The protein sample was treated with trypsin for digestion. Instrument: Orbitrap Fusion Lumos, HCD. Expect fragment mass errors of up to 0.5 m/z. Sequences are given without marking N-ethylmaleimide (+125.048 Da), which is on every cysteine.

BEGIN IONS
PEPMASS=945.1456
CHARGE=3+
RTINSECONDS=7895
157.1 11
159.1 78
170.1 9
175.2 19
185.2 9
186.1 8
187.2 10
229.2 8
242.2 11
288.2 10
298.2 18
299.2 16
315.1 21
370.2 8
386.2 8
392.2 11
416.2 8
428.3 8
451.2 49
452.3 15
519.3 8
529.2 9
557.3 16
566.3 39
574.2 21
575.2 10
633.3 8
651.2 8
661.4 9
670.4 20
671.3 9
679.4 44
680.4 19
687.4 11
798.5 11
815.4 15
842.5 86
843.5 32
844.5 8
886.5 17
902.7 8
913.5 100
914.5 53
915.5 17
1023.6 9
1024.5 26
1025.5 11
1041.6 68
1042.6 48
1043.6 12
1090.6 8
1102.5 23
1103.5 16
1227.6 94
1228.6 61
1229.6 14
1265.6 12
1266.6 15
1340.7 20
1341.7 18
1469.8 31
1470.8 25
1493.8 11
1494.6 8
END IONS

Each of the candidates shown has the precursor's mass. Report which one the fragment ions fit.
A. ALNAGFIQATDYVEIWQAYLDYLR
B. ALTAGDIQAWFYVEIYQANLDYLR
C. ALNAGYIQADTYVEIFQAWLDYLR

Choice A, ALNAGFIQATDYVEIWQAYLDYLR. Compare the matched b and y ions: 22 for A, 7 for B and 9 for C.

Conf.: firm, 99%
Labelled peaks: y1 = 175.2; y2 = 288.2; y3 = 451.2; y4 = 566.3; y5 = 679.4; y6 = 842.5; y7 = 913.5; y8 = 1041.6; y9 = 1227.6; y10 = 1340.7; y11 = 1469.8; b2 = 185.2; b4 = 370.2; b6 = 574.2; b7 = 687.4; b8 = 815.4; b9 = 886.5; b11 = 1102.5; b12 = 1265.6; b12^2 = 633.3; b14 = 1493.8; y5-H2O = 661.4; y8-H2O = 1023.6; y8-NH3 = 1024.5; b6-NH3 = 557.3; b7-NH3 = 670.4; b8-NH3 = 798.5; a2 or y1-H2O = 157.1; imm W = 159.1; y3 M+1 = 452.3; b6 M+1 = 575.2; b7-NH3 M+1 = 671.3; y5 M+1 = 680.4; y6 M+1 = 843.5; y7 M+1 = 914.5; y8-NH3 M+1 = 1025.5; y8 M+1 = 1042.6; b11 M+1 = 1103.5; y9 M+1 = 1228.6; y10 M+1 = 1341.7; y11 M+1 = 1470.8